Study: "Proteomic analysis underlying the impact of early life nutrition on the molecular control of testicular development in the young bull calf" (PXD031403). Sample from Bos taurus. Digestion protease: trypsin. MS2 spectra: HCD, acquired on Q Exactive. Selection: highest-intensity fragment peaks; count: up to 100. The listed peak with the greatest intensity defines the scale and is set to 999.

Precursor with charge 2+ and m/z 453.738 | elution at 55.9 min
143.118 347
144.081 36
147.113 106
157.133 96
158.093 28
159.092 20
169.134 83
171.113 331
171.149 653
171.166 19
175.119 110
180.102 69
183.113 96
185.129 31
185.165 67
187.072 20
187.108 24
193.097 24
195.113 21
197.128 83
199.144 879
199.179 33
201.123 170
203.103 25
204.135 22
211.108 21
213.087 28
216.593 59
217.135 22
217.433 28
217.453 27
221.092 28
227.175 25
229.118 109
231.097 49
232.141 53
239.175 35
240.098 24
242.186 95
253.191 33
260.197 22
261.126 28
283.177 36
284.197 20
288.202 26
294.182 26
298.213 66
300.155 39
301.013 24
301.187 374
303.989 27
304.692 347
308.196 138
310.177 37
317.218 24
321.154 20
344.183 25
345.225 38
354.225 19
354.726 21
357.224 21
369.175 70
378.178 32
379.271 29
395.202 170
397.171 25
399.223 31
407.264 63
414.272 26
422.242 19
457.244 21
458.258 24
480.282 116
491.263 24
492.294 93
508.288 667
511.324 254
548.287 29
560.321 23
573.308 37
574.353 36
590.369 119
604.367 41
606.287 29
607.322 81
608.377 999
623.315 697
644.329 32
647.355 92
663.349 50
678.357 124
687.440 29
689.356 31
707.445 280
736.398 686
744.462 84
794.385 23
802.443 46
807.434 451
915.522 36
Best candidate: EVADFLGR - 0.90
Mods: none
Intensity explained: 8%
Backbone bonds with an ion: 6 of 7
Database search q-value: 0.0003
Observed mass: 905.461 Da
Residues whose order the peaks leave open: E1-V2
Explained peaks: 201.12 [a(2)]; 678.36 [y(6)]; 175.12 [y(1)]; 229.12 [b(2)]; 492.29 [y(4)]; 607.32 [y(5)]; 232.14 [y(2)]; 300.16 [b(3)]; 345.23 [y(3)]; 158.09 [y(1)-NH3]; 397.17 [b(4)-H2O]; 211.11 [b(2)-H2O]
Likely co-fragmented peptide: VVVPPLPGK, 2+, precursor 453.29. Ions: 147.11 [y(1)]; 199.14 [b(2)]; 204.14 [y(2)]; 298.21 [b(3)]; 301.19 [y(3)]; 414.27 [y(4)]; 511.32 [y(5)]; 608.38 [y(6)]; 707.45 [y(7)]